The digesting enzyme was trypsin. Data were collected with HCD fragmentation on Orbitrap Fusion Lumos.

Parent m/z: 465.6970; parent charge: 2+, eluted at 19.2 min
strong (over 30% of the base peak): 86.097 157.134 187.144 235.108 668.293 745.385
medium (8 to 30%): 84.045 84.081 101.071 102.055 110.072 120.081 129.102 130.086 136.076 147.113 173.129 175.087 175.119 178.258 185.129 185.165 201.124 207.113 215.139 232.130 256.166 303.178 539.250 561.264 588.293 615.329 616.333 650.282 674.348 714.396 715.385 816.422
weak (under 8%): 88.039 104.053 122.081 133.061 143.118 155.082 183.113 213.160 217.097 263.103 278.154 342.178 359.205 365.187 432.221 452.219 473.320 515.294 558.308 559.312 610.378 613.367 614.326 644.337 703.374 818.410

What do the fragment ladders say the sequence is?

Precursor at m/z 465.6970 and 2+, hence neutral mass 929.379 Da.

y series, reading in from the C-terminus, initial value water plus a proton (19.018):
y1 147.113: +128.095 = K
y2 278.154: +131.041 = M
y3 365.187: +87.033 = S
y4 452.219: +87.032 = S
y5 539.250: +87.031 = S
y6 668.293: +129.043 = E
From the end of the y ladder to the whole peptide (MH+): 262.09 = possibly D + F, or M + M

Putting the steps together: {262.09}ESSSMK. This is not a full sequence.

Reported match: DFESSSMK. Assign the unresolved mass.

- DF: calculated 262.095, observed 262.09
Its calculated mass is 929.380 Da, and the precursor gives 929.379.

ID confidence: high
Interpreted peaks: a2 = 235.11, y6 = 668.29, y5 = 539.25, Imm-F = 120.08, y1 = 147.11, y1-H2O = 129.10, y6-H2O = 650.28, Imm-K-NH3 = 84.08, Imm-E-H2O = 84.05, y1-NH3 = 130.09, Imm-E = 102.06, y2 = 278.15, b2 = 263.10, y4 = 452.22, a1 = 88.04, y3 = 365.19, Imm-M = 104.05